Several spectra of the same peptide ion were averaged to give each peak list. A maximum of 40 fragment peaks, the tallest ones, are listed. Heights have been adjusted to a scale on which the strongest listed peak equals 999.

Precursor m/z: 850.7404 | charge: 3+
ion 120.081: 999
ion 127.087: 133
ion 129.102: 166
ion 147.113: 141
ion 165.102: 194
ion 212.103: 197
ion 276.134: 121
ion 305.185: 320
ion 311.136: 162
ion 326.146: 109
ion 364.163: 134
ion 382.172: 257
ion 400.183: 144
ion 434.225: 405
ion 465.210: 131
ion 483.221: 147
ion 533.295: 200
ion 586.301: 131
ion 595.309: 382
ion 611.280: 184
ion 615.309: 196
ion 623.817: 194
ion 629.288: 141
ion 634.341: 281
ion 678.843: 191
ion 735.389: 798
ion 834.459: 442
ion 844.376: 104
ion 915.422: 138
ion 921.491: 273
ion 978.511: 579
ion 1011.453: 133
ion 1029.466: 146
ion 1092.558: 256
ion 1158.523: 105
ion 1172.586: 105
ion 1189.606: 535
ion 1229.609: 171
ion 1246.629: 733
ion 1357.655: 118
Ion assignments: 147.113 y_1, 305.185 y_3, 434.225 y_4, 533.295 y_5, 634.341 y_6, 735.389 y_7, 834.459 y_8, 921.491 y_9, 978.511 y_10, 1092.558 y_11, 1189.606 y_12, 595.309 y_12++, 1246.629 y_13, 623.817 y_13++, 400.183 b_5, 629.288 b_7, 844.376 b_9, 915.422 b_10, 1029.466 b_12, 129.102 y_1-H2O, 1172.586 y_12-NH3, 586.301 y_12-H2O++, 1229.609 y_13-NH3, 615.309 y_13-NH3++, 1357.655 y_14-NH3, 678.843 y_14-H2O++, 311.136 b_4-H2O, 382.172 b_5-H2O, 483.221 b_6-H2O, 611.280 b_7-H2O, 1011.453 b_12-H2O, 1158.523 b_13-H2O, 212.103 internal PN, 276.134 internal FQ, 326.146 internal GPNG, 120.081 immonium F
Ranking:
1. SGPSATQSQAGGFQGPNGSVTTVESAK: 99%
Modified residues: none; Calculated monoisotopic mass: 2549.1994 Da; Matched intensity: 94%; From protein: Protein YgiW (ygiW, P0ADU5); Protein's organism: Escherichia coli

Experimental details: Organism: Escherichia coli. How were the ions fragmented? By HCD.